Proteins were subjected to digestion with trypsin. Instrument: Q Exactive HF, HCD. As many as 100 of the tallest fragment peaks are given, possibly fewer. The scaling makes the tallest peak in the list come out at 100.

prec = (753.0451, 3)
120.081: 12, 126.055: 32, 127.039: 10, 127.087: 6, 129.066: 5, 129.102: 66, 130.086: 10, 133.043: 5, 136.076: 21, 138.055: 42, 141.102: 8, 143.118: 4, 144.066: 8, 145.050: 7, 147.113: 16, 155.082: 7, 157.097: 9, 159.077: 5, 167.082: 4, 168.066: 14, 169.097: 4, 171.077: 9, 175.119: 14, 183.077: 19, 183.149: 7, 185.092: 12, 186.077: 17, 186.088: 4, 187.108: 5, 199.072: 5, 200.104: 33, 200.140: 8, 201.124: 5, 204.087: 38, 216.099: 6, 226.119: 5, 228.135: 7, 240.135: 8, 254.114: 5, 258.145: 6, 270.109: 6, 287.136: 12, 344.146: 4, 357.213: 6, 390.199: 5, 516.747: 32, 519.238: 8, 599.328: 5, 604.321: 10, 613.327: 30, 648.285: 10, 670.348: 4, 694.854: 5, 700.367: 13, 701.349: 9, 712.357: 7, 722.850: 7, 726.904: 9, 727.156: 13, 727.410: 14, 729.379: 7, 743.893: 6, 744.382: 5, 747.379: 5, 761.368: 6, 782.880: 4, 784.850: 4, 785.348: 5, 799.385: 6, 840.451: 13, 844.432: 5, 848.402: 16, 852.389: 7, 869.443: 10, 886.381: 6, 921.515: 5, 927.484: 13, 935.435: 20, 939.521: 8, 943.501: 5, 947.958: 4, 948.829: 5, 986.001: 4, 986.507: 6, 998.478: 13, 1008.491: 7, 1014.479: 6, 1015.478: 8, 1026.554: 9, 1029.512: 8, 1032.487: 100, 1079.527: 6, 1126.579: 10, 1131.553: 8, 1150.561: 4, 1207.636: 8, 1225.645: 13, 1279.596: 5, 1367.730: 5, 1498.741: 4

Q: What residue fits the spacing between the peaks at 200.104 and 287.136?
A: The two peaks differ by 87.032; this matches serine (S), residue mass 87.032.

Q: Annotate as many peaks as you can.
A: 147.113 (y1 +K); 390.199 (y3 +NE); 519.238 (y4 +E); 648.285 (y5 +E); 761.368 (y6 +I); 848.402 (y7 +S); 935.435 (y8 +S); 1032.487 (y9 +P); 516.747 (y9(2+)); 1131.553 (y10 +V); 694.854 (y12(2+) +EK); 986.001 (y17(2+)); 1029.512 (y18(2+) +S); 200.104 (b2 +AQ); 287.136 (b3 +S); 869.443 (b8); 998.478 (b9 +E); 1126.579 (b10 +K); 1225.645 (b11 +V); 613.327 (b11(2+)); 129.102 (y1-H2O); 130.086 (y1-NH3); 258.145 (y2-H2O); 1014.479 (y9-H2O); 183.077 (b2-NH3); 270.109 (b3-NH3); 1207.636 (b11-H2O); 604.321 (b11-H2O(2+)); 357.213 (internal EKV); 712.357 (internal PIKEDE); 986.507 (y17(2+) 13C); 1015.478 (y9-H2O 13C)

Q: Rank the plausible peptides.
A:
  AQSPIKEDEKVPSSIEENEK (confident)

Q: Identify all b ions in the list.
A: b2, b3, b8, b9, b10 and b11.